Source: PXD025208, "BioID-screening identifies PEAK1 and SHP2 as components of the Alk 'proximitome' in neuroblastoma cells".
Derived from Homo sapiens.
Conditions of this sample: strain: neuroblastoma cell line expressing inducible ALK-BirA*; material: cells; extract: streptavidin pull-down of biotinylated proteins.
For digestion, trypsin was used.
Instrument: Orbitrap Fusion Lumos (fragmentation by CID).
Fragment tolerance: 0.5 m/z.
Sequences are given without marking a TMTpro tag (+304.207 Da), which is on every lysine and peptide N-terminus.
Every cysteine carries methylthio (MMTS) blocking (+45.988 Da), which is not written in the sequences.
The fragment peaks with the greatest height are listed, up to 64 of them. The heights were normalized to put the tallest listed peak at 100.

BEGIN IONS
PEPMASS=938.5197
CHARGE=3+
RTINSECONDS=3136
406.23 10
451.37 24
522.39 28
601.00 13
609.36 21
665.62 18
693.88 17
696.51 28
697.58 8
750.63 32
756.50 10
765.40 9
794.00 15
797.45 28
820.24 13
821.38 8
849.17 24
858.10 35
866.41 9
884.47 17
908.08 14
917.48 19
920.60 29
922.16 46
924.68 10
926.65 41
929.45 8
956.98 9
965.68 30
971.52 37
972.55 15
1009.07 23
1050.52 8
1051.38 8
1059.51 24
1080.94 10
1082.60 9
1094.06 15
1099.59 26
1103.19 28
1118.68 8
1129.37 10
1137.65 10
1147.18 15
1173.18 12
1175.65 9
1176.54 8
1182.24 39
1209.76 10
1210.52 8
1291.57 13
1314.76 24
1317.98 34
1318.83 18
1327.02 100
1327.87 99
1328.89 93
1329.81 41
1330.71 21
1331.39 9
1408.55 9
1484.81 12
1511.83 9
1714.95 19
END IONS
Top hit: TTNKFEGLSQQSSTSSAK
Reliability: high
Modified residues: only the fixed ones
Mass error: -0.6 ppm
Intensity explained: 49%
Backbone bonds with an ion: 14 of 17
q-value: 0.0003
Organism: Homo sapiens
Measured neutral mass: 2812.537 Da
Annotated peaks:
b1	406.23
y1	451.37
y2	522.39
b5 2+	601.00
y3	609.36
b6 2+	665.62
b7 2+	693.88
y4	696.51
y4 iso1	697.58
b8 2+	750.63
b9 2+	794.00
y5	797.45
b10-H2O 2+	849.17
b10 2+	858.10
y6	884.47
b11 2+	922.16
b12 2+	965.68
y7	971.52
y7 iso1	972.55
b13 2+	1009.07
b14 2+	1059.51
y8-NH3	1082.60
b15-H2O 2+	1094.06
y8	1099.59
b15 2+	1103.19
b16-H2O 2+	1137.65
b17-H2O 2+	1173.18
b17 2+	1182.24
y10	1314.76
y12	1484.81
b10	1714.95